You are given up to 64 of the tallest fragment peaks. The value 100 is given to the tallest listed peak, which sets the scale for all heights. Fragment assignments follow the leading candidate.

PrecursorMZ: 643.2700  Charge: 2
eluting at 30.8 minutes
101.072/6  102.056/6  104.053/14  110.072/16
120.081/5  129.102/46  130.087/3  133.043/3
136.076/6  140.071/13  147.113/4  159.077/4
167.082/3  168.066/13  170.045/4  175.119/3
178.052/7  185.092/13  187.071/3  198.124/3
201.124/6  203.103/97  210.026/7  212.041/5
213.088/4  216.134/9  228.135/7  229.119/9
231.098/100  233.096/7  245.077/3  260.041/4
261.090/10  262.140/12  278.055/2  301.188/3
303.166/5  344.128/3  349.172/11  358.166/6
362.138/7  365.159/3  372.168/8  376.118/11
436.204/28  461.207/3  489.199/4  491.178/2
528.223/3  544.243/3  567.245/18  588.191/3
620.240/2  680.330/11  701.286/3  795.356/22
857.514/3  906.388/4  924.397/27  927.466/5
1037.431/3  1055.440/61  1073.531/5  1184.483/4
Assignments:
immonium E 102.06
immonium M 104.05
internal-SK-H2O 198.12
internal-DL-CO 201.12
a2 203.10
b2-H2O 213.09
internal-SK 216.13
internal-DL 229.12
b2 231.10
internal-EM-CO 233.10
internal-ED 245.08
internal-EM 261.09
y2 262.14
internal-SSK 303.17
b3-H2O 344.13
y3 349.17
b3 362.14
internal-MED 376.12
y4 436.20
internal-MEDL 489.20
b4 491.18
y9^2 528.22
y5 567.25
b5-H2O 588.19
y6 680.33
b6-H2O 701.29
y7 795.36
y8-H2O 906.39
y8 924.40
y9-H2O 1037.43
y9 1055.44
y10 1184.48
Hits:
  TEMEDLMSSKD | confident
PTMs: none
Formula: C50H84N12O23S2
Theoretical neutral mass: 1284.5214 Da
Mass error: +3.2 ppm
Matched intensity: 70%
Order taken from the database: K10-D11

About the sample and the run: Taxonomy: Homo sapiens. Sample details: strain: HUVEC; material: endothelial cell lysate immunoprecipitate; treatment: untreated; time: 0 min; method: nanoLC-MS/MS Q Exactive, label-free DDA. Fragmentation technique: HCD.